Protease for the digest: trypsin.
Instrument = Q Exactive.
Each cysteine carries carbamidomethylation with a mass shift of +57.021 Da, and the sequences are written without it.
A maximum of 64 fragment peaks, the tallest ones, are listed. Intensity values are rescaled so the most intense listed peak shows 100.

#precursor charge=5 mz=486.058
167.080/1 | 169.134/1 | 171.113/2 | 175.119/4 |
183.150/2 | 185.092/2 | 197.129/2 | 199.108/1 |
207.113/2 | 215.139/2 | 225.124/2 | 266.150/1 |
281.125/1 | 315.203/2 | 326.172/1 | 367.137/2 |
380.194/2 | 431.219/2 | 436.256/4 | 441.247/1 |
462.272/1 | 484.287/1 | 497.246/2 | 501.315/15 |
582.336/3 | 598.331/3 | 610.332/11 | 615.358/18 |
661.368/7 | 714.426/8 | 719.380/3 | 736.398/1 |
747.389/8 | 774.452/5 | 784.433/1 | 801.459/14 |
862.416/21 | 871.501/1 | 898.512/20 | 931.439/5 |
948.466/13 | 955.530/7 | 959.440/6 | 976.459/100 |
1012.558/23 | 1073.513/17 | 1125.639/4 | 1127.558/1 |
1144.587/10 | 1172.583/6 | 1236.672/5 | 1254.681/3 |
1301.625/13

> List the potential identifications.
DRGPALHDNPVELGGPSVNPTKR [98%]

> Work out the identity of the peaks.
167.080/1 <int PS-H2O> | 169.134/1 <int PV-CO> | 171.113/2 <int LG> | 175.119/4 <y1> |
183.150/2 <unassigned> | 185.092/2 <int PS> | 197.129/2 <int PV> | 199.108/1 <unassigned> |
207.113/2 <unassigned> | 215.139/2 <unassigned> | 225.124/2 <unassigned> | 266.150/1 <unassigned> |
281.125/1 <unassigned> | 315.203/2 <unassigned> | 326.172/1 <int PVE> | 367.137/2 <int HDN> |
380.194/2 <unassigned> | 431.219/2 <unassigned> | 436.256/4 <unassigned> | 441.247/1 <y8-NH3^2> |
462.272/1 <unassigned> | 484.287/1 <y4-NH3> | 497.246/2 <b5> | 501.315/15 <y4> |
582.336/3 <a6> | 598.331/3 <y5-NH3> | 610.332/11 <b6> | 615.358/18 <y5> |
661.368/7 <unassigned> | 714.426/8 <y6> | 719.380/3 <unassigned> | 736.398/1 <unassigned> |
747.389/8 <b7> | 774.452/5 <unassigned> | 784.433/1 <y7-NH3> | 801.459/14 <y7> |
862.416/21 <b8> | 871.501/1 <unassigned> | 898.512/20 <y8> | 931.439/5 <unassigned> |
948.466/13 <a9> | 955.530/7 <y9> | 959.440/6 <b9-NH3> | 976.459/100 <b9> |
1012.558/23 <y10> | 1073.513/17 <b10> | 1125.639/4 <y11> | 1127.558/1 <unassigned> |
1144.587/10 <a11> | 1172.583/6 <b11> | 1236.672/5 <y12-H2O> | 1254.681/3 <y12> |
1301.625/13 <b12>
Apparently also in the isolation window: TPIAQFPAK (2+), giving b2 199.11, y3 315.20, y4 462.27, y6 661.37, y7 774.45, y8 871.50